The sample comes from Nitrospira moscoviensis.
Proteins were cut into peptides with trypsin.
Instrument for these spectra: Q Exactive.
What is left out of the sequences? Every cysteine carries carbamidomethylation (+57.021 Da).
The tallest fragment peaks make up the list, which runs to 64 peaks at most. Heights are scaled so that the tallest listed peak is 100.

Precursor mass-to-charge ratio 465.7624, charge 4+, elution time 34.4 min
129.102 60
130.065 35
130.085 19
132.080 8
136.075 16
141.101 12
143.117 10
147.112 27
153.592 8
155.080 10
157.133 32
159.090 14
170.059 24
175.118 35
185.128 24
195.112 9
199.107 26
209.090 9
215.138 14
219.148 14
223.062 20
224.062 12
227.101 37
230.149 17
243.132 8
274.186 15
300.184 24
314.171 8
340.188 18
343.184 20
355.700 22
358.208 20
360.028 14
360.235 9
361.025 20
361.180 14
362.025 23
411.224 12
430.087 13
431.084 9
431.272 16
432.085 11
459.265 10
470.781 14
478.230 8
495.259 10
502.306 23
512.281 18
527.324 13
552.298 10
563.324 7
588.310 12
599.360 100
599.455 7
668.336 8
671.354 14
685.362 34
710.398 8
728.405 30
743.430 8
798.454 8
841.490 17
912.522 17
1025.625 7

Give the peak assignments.
y1 175.118, b2 230.149, y6^2+ 300.184, internal-ELA 314.171, internal-PEL 340.188, y7-H2O^2+ 355.700, b3 358.208, y3 360.235, internal-PELA 411.224, y4 431.272, internal-PGPPE 478.230, b5-NH3 495.259, y5 502.306, b5 512.281, y6 599.360, b13-NH3^2+ 671.354, y7-H2O 710.398, y7 728.405, y8 841.490, y9 912.522

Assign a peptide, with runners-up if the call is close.
TKQPGPPELAIEPAAGKR (prob. 99%)

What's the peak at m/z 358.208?
m/z 358.208 is labelled b3, which refers to the first 3 residues (TKQ), charge 1+.